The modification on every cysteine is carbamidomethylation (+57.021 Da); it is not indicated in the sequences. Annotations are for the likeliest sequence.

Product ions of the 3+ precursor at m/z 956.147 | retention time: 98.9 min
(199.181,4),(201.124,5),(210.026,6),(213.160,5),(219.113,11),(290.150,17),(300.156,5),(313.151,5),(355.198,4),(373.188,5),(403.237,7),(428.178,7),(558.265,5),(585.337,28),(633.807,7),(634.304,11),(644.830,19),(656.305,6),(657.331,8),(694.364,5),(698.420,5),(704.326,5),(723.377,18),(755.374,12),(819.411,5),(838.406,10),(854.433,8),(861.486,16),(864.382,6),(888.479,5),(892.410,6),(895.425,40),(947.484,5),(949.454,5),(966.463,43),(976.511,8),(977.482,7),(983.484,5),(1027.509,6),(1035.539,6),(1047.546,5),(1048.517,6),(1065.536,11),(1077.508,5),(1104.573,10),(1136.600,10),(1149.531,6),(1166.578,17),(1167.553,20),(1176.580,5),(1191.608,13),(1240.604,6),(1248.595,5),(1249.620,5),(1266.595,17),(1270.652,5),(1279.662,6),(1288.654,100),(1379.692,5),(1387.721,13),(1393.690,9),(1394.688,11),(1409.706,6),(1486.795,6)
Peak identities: 213.160 VI internal | 219.113 b2 | 290.150 b3 | 300.156 AID internal | 313.151 PSGA internal | 403.237 b4 | 428.178 PSGAD internal | 585.337 y5 | 644.830 y12++ | 694.364 y13++ | 698.420 y6 | 861.486 y7 | 892.410 b9 | 976.511 y8 | 1047.546 y9 | 1104.573 y10 | 1149.531 b11-H2O | 1191.608 y11 | 1248.595 b12-H2O | 1266.595 b12 | 1270.652 y12-H2O | 1279.662 y24-H2O++ | 1288.654 y12 | 1379.692 b13 | 1387.721 y13 | 1486.795 y14
Likeliest peptide: AFAIDDTGTFQVIVVPSGADYIPALER with an M+1 precursor
Match probability: 0.90
Modifications: none
Explained intensity: 48%
Backbone bonds with an ion: 15 of 26
Protein match: Collagen alpha-6(VI) chain (COL6A6, A6NMZ7)
Precursor neutral mass: 2865.419 Da (M+1 peak)

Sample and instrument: Origin (species): Homo sapiens. Proteomic comparison of early stage (IA/IB) lung adenocarcinoma tumor tissue with matched adjacent non-malignant lung tissue from current or former smokers, 38 paired samples. Each sample was analysed in triplicate LC-MS/MS runs in randomized blocks; proteins were related to clinicopathological variables and survival. Experimental condition: material: lung tissue; clinical group: adjacent non-malignant lung tissue; method: nanoLC-MS/MS, Q Exactive Plus, data-dependent, label-free. The protease here was trypsin. Fragmentation = HCD.